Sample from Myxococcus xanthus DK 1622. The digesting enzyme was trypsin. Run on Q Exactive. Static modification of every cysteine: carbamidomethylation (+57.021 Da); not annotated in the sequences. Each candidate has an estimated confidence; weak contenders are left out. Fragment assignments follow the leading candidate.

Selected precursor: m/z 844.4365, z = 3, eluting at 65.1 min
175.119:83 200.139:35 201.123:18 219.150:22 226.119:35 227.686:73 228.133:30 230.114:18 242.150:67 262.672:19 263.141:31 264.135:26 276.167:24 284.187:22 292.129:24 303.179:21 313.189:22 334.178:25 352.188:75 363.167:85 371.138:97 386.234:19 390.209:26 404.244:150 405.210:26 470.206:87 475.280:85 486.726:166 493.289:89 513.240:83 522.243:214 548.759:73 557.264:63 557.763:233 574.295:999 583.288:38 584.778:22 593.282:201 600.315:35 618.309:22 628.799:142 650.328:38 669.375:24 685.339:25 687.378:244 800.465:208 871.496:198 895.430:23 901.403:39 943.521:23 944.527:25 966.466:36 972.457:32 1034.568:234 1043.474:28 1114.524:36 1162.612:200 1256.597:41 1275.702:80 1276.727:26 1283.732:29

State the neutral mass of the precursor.
2530.288 Da, i.e. (m/z − 1.00728) × 3.

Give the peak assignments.
y1 175.119
y2 303.179
y3 390.209
y5 574.295
y6 687.378
y7 800.465
y8 871.496
y9 1034.568
y10 1162.612
y11 1275.702
b2 228.133
b5 600.315
b8 901.403
b9 972.457
b10 1043.474
b11 1114.524
b13 1256.597
y5-NH3 557.264
y6-H2O 669.375
b3-NH3 371.138
b4-NH3 470.206
b5-NH3 583.288
a2 200.139
IQ internal 242.150
QY-CO internal 264.135
QY internal 292.129
AIQ internal 313.189
QYA internal 363.167
IQY internal 405.210

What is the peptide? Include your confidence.
#1 QVCVLDGEAAAAAIQYALIPSSQR - confident

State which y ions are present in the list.
y1, y2, y3, y5, y6, y7, y8, y9, y10 and y11.

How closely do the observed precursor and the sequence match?
Against the calculated m/z of 844.4356, the error is +1.1 ppm.